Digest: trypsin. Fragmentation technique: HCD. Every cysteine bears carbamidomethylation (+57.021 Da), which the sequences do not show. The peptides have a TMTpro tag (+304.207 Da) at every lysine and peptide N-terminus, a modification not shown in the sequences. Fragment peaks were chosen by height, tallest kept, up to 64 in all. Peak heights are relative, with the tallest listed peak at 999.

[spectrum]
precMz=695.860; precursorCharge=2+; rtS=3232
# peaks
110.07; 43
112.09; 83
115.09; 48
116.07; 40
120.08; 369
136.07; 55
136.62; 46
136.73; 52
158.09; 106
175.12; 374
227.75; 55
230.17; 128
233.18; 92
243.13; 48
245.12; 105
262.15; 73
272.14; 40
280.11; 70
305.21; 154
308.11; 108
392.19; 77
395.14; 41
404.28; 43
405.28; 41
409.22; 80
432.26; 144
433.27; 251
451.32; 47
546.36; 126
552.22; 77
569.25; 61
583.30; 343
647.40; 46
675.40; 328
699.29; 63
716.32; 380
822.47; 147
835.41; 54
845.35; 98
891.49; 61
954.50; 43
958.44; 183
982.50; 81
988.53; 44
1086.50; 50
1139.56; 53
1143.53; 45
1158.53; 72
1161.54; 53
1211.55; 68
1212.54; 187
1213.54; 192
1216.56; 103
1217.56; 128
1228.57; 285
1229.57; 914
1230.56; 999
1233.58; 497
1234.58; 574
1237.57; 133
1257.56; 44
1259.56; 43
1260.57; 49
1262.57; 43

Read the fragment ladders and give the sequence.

Precursor: m/z 695.860; charge: 2+; neutral mass: 1389.705 Da.

For the y series, read from the C-terminus and start from water plus a proton (19.018):
y1 175.12: +156.10 = R
y2 262.15: +87.03 = S
y3 409.22: +147.07 = F
y4 569.25: +160.03 = C(+57.02)
y5 716.32: +147.07 = F
y6 845.35: +129.03 = E
y7 958.44: +113.09 = L/I
Delta mass, final y ion to intact peptide (MH+): 432.27 = Q with the terminal +304.21

b series, N-terminal residue first, counted from a proton (1.007):
b1 433.27: +432.26 = Q with the terminal +304.21
b2 546.36: +113.09 = L/I
b3 675.40: +129.04 = E
b4 822.47: +147.07 = F
b5 982.50: +160.03 = C(+57.02)
MH+ - H2O - last b ion: 390.20 = an unassigned stretch

The peptide assignment is QLEFCFSR, for which the calculated mass is 1389.704 Da. These steps cannot tell L from I.

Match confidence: confident
Assignments: 175.12 -> y1, 262.15 -> y2, 409.22 -> y3, 569.25 -> y4, 716.32 -> y5, 845.35 -> y6, 958.44 -> y7, 433.27 -> b1, 546.36 -> b2, 675.40 -> b3, 822.47 -> b4, 982.50 -> b5, 158.09 -> y1-NH3, 245.12 -> y2-NH3, 392.19 -> y3-NH3, 552.22 -> y4-NH3, 699.29 -> y5-NH3, 405.28 -> a1, 647.40 -> a3, 954.50 -> a5, 395.14 -> internal CFS, 112.09 -> immonium R-NH3, 120.08 -> immonium F, 305.21 -> whole tag